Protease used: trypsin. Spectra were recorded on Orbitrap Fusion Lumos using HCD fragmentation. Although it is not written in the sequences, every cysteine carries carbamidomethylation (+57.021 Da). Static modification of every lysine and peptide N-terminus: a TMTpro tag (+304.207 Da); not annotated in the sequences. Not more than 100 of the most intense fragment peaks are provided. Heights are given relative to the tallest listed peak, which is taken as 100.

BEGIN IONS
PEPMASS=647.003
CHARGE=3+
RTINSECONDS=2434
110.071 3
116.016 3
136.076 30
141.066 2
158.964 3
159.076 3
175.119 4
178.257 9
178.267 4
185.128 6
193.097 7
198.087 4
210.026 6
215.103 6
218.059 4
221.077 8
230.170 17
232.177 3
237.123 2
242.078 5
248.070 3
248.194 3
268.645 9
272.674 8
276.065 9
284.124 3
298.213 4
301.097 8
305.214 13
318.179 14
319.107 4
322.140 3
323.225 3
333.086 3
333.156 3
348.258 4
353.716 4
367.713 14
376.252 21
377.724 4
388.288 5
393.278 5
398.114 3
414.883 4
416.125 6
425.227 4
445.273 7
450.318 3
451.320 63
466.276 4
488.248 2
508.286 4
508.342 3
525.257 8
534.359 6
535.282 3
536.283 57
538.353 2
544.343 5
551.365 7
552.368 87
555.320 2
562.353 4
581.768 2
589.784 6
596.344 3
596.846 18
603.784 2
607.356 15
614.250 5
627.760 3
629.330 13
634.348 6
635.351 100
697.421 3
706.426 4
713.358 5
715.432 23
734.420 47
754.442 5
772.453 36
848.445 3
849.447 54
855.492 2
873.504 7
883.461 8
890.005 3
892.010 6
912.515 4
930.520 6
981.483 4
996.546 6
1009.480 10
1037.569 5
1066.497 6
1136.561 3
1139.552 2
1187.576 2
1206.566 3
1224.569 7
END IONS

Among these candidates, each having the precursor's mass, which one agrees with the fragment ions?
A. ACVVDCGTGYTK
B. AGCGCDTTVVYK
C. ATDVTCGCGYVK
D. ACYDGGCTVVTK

A; ACVVDCGTGYTK.

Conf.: confident, 99%
Identified fragments: 136.076 = immonium Y, 141.066 = int(GT-H2O), 159.076 = int(GT), 215.103 = int(VD), 218.059 = int(CG), 248.070 = int(DC-CO), 276.065 = int(DC), 301.097 = int(CGT-H2O), 305.214 = whole tag, 319.107 = int(CGT), 322.140 = int(TGY), 333.086 = int(DCG), 348.258 = a1, 376.252 = b1, 377.724 = y4-H2O++, 451.320 = y1, 508.286 = a2, 534.359 = y2-H2O, 536.283 = b2, 552.368 = y2, 607.356 = a3, 635.351 = b3, 697.421 = y3-H2O, 706.426 = a4, 715.432 = y3, 734.420 = b4, 754.442 = y4-H2O, 772.453 = y4, 849.447 = b5, 855.492 = y5-H2O, 873.504 = y5, 912.515 = y6-H2O, 930.520 = y6, 981.483 = a6, 1009.480 = b6, 1066.497 = b7, 1187.576 = y8-H2O, 1206.566 = b9-H2O, 1224.569 = b9